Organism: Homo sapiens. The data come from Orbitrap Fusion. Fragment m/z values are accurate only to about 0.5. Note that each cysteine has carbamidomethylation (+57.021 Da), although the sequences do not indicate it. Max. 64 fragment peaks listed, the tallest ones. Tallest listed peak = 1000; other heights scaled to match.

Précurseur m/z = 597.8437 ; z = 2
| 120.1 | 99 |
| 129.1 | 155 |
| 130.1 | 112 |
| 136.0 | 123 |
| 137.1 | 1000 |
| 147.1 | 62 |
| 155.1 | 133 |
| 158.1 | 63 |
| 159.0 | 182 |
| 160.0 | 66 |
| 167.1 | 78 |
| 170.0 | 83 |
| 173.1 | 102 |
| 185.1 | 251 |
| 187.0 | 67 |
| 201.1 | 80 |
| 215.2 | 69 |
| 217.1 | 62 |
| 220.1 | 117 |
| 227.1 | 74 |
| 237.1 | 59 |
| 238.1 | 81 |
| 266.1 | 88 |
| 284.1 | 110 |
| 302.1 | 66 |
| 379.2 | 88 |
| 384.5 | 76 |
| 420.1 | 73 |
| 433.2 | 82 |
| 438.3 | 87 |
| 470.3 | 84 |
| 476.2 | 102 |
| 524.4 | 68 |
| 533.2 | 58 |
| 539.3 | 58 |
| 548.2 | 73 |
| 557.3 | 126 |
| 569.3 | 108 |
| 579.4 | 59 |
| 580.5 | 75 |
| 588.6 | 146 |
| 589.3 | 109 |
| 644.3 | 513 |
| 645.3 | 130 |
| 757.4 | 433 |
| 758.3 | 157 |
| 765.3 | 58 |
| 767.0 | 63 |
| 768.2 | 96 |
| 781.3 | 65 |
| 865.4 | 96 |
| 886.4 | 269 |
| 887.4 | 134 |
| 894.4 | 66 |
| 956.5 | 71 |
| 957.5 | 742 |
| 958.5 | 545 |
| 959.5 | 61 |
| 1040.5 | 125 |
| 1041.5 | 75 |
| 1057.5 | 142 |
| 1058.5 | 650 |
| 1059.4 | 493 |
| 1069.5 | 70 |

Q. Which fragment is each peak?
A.
185.1	y1 +R(+10)
470.3	y4 +TAL
557.3	y5 +S
644.3	y6 +S
757.4	y7 +I
379.2	y7^2
886.4	y8 +E
957.5	y9 +A
1058.5	y10 +T
238.1	b2 +K(+8)T
438.3	b4 +AE
167.1	y1-H2O
539.3	y5-H2O
1040.5	y10-H2O
220.1	b2-H2O
420.1	b4-H2O
533.2	b5-H2O
645.3	y6 iso1
758.3	y7 iso1
887.4	y8 iso1
958.5	y9 iso1
1059.4	y10 iso1

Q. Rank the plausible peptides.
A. K(+8)TAEISSTALR(+10)
Assignment confidence: 99%